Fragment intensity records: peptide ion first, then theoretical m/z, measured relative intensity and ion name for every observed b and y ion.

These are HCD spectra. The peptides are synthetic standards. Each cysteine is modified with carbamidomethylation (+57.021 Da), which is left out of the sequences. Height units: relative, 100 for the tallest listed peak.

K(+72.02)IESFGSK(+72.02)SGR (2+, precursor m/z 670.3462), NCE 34
-----
175.119  21 (y1)
232.140  3 (y2)
314.207  14 (b2)
319.172  5 (y3)
405.709  1 (y7++)
443.250  8 (b3)
519.289  3 (y4)
530.282  2 (b4)
606.321  5 (y5)
663.342  28 (y6)
810.410  16 (y7)
897.442  41 (y8)
1026.485  100 (y9)
1139.569  16 (y10)
-----

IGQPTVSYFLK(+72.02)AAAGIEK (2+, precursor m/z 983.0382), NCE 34
-----
147.113  33 (y1)
171.113  39 (b2)
276.155  27 (y2)
299.171  46 (b3)
389.239  15 (y3)
396.224  5 (b4)
446.261  41 (y4)
497.272  8 (b5)
517.298  53 (y5)
588.335  48 (y6)
596.340  9 (b6)
659.372  60 (y7)
833.956  7 (y15++)
845.464  23 (b16++)
859.488  59 (y8)
972.572  51 (y9)
1119.641  70 (y10)
1282.704  42 (y11)
1369.736  100 (y12)
1468.805  32 (y13)
1569.852  16 (y14)
1666.905  42 (y15)
-----

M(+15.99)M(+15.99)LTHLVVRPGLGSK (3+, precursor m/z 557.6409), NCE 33
-----
147.113  97 (y1)
234.145  12 (y2)
291.166  11 (y3)
295.078  45 (b2)
323.638  8 (b5++)
407.251  6 (y8++)
408.162  9 (b3)
456.785  19 (y9++)
479.248  6 (b8++)
509.210  6 (b4)
513.327  42 (y10++)
557.299  14 (b9++)
581.856  100 (y11++)
632.380  92 (y12++)
646.269  9 (b5)
688.922  92 (y13++)
714.426  13 (y7)
762.440  24 (y14++)
813.494  42 (y8)
912.562  70 (y9)
1025.647  66 (y10)
1162.705  6 (y11)
-----

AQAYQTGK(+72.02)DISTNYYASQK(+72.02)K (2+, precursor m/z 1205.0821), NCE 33
-----
136.074  19 (imm. Y)
147.113  19 (y1)
200.103  100 (b2)
271.140  88 (b3)
347.229  55 (y2)
434.203  11 (b4)
475.287  12 (y3)
562.320  47 (y4)
633.357  33 (y5)
796.420  21 (y6)
959.483  15 (y7)
1073.526  10 (y8)
1261.606  15 (y10)
-----

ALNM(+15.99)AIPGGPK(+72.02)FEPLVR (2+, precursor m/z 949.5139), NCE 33
-----
175.119  5 (y1)
185.128  2 (b2)
299.171  4 (b3)
446.207  8 (b4)
484.324  9 (y4)
517.244  11 (b5)
529.306  1 (y8++)
586.327  1 (y10++)
613.367  1 (y5)
630.328  3 (b6)
634.854  3 (y11++)
760.435  1 (y6)
784.402  1 (b8)
841.424  1 (b9)
1057.604  3 (y8)
1114.625  2 (y9)
1171.647  3 (y10)
1268.700  100 (y11)
1381.784  5 (y12)
1452.821  3 (y13)
-----

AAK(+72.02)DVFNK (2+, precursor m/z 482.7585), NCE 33
-----
143.081  38 (b2)
147.113  30 (y1)
261.156  64 (y2)
343.198  38 (b3)
408.224  62 (y3)
411.721  22 (y6++)
447.240  11 (y7++)
458.225  18 (b4)
507.293  38 (y4)
557.293  5 (b5)
622.320  100 (y5)
822.436  73 (y6)
893.473  19 (y7)
-----

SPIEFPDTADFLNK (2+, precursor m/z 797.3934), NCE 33
-----
147.113  9 (y1)
185.092  51 (b2)
261.156  22 (y2)
298.176  39 (b3)
374.240  10 (y3)
427.219  67 (b4)
510.753  6 (y9++)
521.308  24 (y4)
574.287  10 (b5)
636.335  11 (y5)
705.351  3 (y12++)
707.372  8 (y6)
808.420  20 (y7)
923.447  10 (y8)
1020.500  100 (y9)
1073.479  4 (b10)
1167.568  34 (y10)
1296.611  21 (y11)
1409.695  9 (y12)
-----

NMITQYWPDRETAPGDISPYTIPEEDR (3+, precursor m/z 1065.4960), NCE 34
-----
175.119  59 (y1)
246.091  58 (b2)
290.146  8 (y2)
359.175  34 (b3)
419.188  12 (y3)
460.222  7 (b4)
588.281  9 (b5)
645.284  93 (y5)
751.344  10 (b6)
758.368  19 (y6)
794.878  7 (y14++)
859.416  22 (y7)
1022.479  10 (y8)
1023.492  22 (y18++)
1119.532  100 (y9)
1129.532  26 (y20++)
1206.564  53 (y10)
1222.572  18 (y21++)
1304.104  15 (y22++)
1305.604  14 (b10)
1319.648  30 (y11)
1418.657  25 (y24++)
1475.199  9 (y25++)
1588.749  20 (y14)
1606.732  15 (b13)
-----

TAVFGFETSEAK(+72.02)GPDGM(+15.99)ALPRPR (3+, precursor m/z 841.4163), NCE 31
-----
173.092  100 (b2)
175.119  17 (y1)
263.166  4 (y4++)
272.160  48 (b3)
419.229  9 (b4)
457.255  3 (y8++)
476.250  2 (b5)
591.806  9 (y11++)
623.319  2 (b6)
691.864  5 (y12++)
709.447  1 (y6)
727.383  12 (y13++)
752.361  3 (b7)
791.904  8 (y14++)
833.883  2 (b16++)
835.420  11 (y15++)
853.409  1 (b8)
885.944  19 (y16++)
907.401  1 (b17++)
913.504  11 (y8)
950.465  23 (y17++)
1023.999  6 (y18++)
1052.510  38 (y19++)
1125.583  1 (y10)
1126.039  36 (b21++)
1126.044  36 (y20++)
1140.521  3 (b11)
1175.578  2 (y21++)
1182.605  1 (y11)
1397.658  1 (b13)
1582.801  1 (y14)
-----

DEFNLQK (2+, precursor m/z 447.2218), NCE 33
-----
147.113  44 (y1)
245.077  81 (b2)
275.171  44 (y2)
325.187  4 (y5++)
388.255  42 (y3)
392.145  6 (b3)
502.298  59 (y4)
506.188  5 (b4)
619.272  5 (b5)
649.367  100 (y5)
778.409  10 (y6)
-----